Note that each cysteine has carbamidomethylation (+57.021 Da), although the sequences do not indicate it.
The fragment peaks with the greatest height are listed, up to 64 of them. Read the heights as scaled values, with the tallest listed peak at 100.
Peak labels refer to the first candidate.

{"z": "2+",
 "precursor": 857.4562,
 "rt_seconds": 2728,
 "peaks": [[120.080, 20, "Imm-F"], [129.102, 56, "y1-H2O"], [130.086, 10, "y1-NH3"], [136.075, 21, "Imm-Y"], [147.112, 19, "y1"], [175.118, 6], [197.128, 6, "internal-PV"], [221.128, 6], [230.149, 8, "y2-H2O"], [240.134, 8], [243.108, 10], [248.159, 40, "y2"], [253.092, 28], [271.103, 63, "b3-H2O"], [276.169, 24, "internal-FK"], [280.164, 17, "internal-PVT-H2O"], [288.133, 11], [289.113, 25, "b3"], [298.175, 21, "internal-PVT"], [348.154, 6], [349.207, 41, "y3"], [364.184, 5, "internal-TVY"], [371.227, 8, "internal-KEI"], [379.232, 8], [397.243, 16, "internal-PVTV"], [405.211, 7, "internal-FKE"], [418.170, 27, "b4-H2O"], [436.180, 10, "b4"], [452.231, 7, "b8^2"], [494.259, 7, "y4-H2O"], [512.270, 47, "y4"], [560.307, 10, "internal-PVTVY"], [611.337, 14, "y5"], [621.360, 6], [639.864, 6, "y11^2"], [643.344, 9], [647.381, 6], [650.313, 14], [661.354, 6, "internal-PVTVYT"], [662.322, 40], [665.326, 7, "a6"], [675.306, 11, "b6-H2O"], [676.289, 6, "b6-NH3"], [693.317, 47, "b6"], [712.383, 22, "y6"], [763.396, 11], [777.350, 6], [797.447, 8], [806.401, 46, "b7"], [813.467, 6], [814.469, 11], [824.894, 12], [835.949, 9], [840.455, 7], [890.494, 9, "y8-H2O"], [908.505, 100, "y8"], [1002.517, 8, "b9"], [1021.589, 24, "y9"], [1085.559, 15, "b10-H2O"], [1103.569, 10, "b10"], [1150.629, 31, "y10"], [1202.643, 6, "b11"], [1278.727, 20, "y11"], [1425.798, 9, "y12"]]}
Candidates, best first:
- (+43.01)-GSTFKEIPVTVYTTK - 99%
Modifications: carbamylation on the N-terminus
Elemental formula: C78H124N18O25
Share of listed intensity explained: 80%
Cleavages seen: 12 of 14
Protein match: Periostin (POSTN, Q15063)
Species: Homo sapiens
Residues whose order the peaks leave open: G1-T3

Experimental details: Source species: Homo sapiens. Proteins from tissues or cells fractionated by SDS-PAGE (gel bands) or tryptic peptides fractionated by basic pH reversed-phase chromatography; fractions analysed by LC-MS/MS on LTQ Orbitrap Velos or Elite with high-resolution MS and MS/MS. Recorded for this sample: clinical group: histologically normal; time: fetal; material: testis; extract: basic reversed-phase peptide fractionation; method: basic reversed-phase fractionation, LTQ Orbitrap Elite; fraction: 10. Proteins were cut into peptides with trypsin. Fragment ions were generated by HCD.